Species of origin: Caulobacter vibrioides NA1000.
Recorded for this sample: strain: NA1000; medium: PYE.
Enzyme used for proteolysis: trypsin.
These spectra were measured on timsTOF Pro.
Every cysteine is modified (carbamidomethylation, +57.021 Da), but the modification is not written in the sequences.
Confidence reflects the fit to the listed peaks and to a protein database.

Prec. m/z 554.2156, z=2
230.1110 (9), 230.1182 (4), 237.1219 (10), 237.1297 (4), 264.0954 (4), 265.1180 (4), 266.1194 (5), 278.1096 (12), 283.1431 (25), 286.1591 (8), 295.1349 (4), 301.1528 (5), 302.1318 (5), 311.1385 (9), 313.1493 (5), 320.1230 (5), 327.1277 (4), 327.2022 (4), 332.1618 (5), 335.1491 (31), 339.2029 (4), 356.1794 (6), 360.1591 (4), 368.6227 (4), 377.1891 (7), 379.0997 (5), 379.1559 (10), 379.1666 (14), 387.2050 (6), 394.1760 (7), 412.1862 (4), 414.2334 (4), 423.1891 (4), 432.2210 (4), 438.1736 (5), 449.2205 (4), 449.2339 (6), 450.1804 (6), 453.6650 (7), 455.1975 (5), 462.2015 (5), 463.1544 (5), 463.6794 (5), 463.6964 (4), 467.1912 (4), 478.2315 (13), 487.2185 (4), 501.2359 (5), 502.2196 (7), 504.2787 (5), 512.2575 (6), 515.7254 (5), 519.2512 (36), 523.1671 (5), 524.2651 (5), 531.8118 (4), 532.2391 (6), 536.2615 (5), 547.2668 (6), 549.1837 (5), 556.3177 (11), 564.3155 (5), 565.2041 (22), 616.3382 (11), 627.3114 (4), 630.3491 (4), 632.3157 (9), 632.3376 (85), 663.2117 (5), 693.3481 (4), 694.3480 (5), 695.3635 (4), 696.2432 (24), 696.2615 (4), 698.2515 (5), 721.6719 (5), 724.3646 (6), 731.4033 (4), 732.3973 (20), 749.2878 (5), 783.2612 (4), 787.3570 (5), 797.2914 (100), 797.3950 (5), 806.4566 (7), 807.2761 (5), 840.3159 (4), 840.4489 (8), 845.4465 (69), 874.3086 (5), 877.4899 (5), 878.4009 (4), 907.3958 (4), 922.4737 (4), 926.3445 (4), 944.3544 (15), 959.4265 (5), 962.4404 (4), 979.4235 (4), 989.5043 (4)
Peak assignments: y2 at 335.1491 | y3 at 450.1804 | y4 at 565.2041 | y5 at 696.2432 | y6 at 797.2914 | y7 at 944.3544 | b2 at 311.1385 | b3 at 412.1862 | y7-H2O at 926.3445 | y7-H2O 2+ at 463.6794 | b3-H2O at 394.1760 | a2 at 283.1431
Candidate: YFTMDDCR (firm)
Chemical formula: C46H66N12O16S2 | Theoretical neutral mass: 1106.4161 Da | Precursor error: +0.5 ppm | Organism: Caulobacter vibrioides | Measured neutral mass: 1106.417 Da | Residues the ladder does not order: C7-R8